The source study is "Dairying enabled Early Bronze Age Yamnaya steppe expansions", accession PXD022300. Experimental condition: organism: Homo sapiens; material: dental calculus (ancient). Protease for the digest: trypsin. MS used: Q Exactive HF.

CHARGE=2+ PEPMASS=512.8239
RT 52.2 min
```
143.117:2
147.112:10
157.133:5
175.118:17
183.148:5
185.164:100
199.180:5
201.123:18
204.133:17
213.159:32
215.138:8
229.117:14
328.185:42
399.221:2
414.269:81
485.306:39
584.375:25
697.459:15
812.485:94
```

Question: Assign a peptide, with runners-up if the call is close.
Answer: VIDLVAPIGK [99%]

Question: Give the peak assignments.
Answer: 147.112 -> y(1)+; 185.164 -> a(2)+; 201.123 -> int(ID-CO); 204.133 -> y(2)+; 213.159 -> b(2)+; 229.117 -> int(ID); 328.185 -> b(3)+; 399.221 -> int(DLVA); 414.269 -> y(4)+; 485.306 -> y(5)+; 584.375 -> y(6)+; 697.459 -> y(7)+; 812.485 -> y(8)+

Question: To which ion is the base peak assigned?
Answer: m/z 185.164, ion a(2)+, the first 2 residues (VI), charge 1+, minus CO.

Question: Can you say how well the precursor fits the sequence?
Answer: Theoretical m/z 512.8237; mass error +0.4 ppm.